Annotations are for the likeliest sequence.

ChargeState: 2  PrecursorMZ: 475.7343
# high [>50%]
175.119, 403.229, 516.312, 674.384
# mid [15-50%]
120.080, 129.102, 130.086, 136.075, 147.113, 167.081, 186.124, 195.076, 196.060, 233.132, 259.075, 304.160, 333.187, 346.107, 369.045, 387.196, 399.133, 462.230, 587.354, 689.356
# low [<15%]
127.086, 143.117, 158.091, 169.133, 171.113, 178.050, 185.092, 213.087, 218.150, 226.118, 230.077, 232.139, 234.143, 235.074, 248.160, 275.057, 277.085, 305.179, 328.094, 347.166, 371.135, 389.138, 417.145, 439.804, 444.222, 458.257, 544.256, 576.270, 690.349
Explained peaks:
  175.12 y_1
  304.16 y_2
  403.23 y_3
  516.31 y_4
  587.35 y_5
  674.38 y_6
  277.09 b_2
  158.09 y_1-NH3
  213.09 b_2-CH4SO
  259.08 b_2-H2O
  346.11 b_3-H2O
  417.15 b_4-H2O
  235.07 int. M(ox)S
Hits:
1. EM(ox)SALVER, 0.99
Mods: oxidation on M2 | Formula: C38H67N11O15S | Theoretical neutral mass: 949.4539 Da | Mass error: +0.2 ppm | Bonds covered: 6 of 7 | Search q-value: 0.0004 | Neutral mass: 949.454 Da

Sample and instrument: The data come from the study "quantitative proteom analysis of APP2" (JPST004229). In terms of species, the sample is from Arabidopsis thaliana. enzyme=trypsin. Spectra from Orbitrap Exploris 480, fragmentation method HCD.